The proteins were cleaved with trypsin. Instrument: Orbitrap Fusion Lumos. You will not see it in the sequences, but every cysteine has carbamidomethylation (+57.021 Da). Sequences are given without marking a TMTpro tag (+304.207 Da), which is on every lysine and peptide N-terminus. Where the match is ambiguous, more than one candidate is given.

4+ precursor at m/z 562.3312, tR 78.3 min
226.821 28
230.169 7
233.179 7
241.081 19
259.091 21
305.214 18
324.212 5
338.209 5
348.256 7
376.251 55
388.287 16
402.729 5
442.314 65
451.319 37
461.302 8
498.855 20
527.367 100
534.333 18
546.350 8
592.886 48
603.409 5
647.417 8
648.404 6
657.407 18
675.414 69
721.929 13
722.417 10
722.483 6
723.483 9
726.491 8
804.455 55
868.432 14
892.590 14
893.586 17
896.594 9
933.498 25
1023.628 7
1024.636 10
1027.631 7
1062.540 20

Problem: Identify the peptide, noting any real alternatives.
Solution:
#1 AWLEEEMGIKK - near certain

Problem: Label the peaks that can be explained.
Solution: internal-EE-18 241.081, internal-EE 259.091, cleaved tag 305.214, a1 348.256, b1 376.251, y2^2 442.314, y1 451.319, y3^2 498.855, y4^2 527.367, a2 534.333, y5^2 592.886, a3 647.417, y6-18^2 648.404, y6^2 657.407, b3 675.414, y7^2 721.929, b4 804.455, b5 933.498, b6 1062.540

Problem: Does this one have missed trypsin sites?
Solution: After K10; 1 in total.

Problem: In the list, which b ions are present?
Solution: b1, b3, b4, b5 and b6.

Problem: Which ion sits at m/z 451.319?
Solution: m/z 451.319 represents y1, namely the last residue (K), charge 1+.